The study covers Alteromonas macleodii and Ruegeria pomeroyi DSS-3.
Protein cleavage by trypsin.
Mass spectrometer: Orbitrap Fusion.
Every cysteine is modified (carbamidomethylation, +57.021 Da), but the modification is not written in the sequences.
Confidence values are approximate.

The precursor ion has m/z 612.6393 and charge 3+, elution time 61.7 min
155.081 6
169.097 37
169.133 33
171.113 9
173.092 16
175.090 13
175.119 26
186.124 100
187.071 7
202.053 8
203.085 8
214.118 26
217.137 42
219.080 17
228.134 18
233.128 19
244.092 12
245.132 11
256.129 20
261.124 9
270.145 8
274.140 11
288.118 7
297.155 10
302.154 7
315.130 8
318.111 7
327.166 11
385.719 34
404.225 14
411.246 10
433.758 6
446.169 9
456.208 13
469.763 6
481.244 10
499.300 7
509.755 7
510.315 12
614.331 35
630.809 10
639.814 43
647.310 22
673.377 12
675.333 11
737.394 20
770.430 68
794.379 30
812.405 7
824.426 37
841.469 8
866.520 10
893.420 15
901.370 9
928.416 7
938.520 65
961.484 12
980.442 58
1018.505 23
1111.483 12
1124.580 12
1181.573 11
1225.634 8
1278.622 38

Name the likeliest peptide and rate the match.
1) NVTATAPYGHSGAYASLR (99%)

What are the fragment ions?
186.124 a2; 639.814 y12^2; 1278.622 y12; 824.426 y8; 175.119 y1; 214.118 b2; 1018.505 y10; 737.394 y7; 256.129 int. TAT-H2O; 961.484 y9; 675.333 y13^2; 1181.573 y11; 274.140 int. TAT; 297.155 b3-H2O; 481.244 y9^2; 630.809 y12-H2O^2; 270.145 int. TAP; 509.755 y10^2
Further peaks fit a co-eluting peptide: MAQDPATGEPAPYVHVR (3+, m/z 613.63): 203.085 b2; 411.246 y3; 446.169 b4; 510.315 y4; 673.377 y5; 770.430 y6; 841.469 y7; 901.370 b9; 938.520 y8; 1124.580 y10; 1225.634 y11